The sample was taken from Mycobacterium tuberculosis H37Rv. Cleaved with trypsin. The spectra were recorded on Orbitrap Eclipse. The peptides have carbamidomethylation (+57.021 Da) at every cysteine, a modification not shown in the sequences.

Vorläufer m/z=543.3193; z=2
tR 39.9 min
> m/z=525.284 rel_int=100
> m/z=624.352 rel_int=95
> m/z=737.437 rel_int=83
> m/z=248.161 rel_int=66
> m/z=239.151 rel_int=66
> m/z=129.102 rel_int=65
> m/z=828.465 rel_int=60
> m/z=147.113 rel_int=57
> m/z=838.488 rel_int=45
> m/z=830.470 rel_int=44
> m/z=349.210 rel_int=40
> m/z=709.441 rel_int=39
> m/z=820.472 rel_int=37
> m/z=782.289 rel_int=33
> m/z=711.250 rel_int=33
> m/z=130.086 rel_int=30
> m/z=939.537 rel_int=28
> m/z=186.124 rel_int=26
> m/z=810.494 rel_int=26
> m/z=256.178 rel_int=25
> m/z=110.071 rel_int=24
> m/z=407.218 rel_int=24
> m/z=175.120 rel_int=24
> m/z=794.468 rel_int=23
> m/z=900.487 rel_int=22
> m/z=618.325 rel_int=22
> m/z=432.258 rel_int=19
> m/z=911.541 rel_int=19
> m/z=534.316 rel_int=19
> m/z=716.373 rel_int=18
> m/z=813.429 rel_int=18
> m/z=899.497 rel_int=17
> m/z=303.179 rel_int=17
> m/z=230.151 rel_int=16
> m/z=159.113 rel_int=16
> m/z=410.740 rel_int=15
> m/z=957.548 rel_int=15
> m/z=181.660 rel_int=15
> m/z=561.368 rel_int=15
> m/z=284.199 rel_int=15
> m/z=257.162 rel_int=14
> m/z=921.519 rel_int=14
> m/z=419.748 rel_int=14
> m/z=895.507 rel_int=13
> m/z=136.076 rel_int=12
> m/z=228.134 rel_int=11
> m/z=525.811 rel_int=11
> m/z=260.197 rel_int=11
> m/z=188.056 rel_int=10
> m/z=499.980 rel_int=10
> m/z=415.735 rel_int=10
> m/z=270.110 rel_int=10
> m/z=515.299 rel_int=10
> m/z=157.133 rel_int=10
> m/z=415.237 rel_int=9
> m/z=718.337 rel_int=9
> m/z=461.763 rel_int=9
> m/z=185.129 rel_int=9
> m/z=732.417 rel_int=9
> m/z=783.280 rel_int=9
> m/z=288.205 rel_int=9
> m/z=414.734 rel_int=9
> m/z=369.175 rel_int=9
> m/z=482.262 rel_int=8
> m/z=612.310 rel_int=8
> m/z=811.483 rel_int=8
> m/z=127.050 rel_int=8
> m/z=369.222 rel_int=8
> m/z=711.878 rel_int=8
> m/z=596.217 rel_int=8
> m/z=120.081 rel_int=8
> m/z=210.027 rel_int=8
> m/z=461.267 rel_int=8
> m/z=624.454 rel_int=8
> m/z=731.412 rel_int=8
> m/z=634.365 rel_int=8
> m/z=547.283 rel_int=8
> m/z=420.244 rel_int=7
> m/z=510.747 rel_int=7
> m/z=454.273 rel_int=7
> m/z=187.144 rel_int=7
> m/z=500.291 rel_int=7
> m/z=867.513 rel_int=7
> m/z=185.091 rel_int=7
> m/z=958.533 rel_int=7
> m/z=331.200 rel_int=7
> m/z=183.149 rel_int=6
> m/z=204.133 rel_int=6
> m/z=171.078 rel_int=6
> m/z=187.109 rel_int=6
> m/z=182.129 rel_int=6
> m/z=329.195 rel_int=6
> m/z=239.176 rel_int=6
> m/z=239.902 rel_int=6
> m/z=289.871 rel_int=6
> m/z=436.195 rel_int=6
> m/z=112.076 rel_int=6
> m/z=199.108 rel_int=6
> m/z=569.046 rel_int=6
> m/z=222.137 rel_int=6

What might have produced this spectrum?
VRPGDVITTK, probability 0.99

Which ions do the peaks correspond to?
129.10: y1-H2O
130.09: y1-NH3
147.11: y1
230.15: y2-H2O
239.15: b2-NH3
248.16: y2
256.18: b2
270.11: int(PGD)
331.20: y3-H2O
349.21: y3
369.22: b7++
407.22: y8-NH3++
410.74: b8-H2O++
415.74: y8++
419.75: b8++
461.27: b9-H2O++
461.76: b9-NH3++
482.26: int(PGDVI)
525.28: b5
534.32: parent-H2O++
561.37: y5
624.35: b6
709.44: a7
737.44: b7
810.49: a8
813.43: y8-NH3
820.47: b8-H2O
830.47: y8
838.49: b8
911.54: a9
921.52: b9-H2O
939.54: b9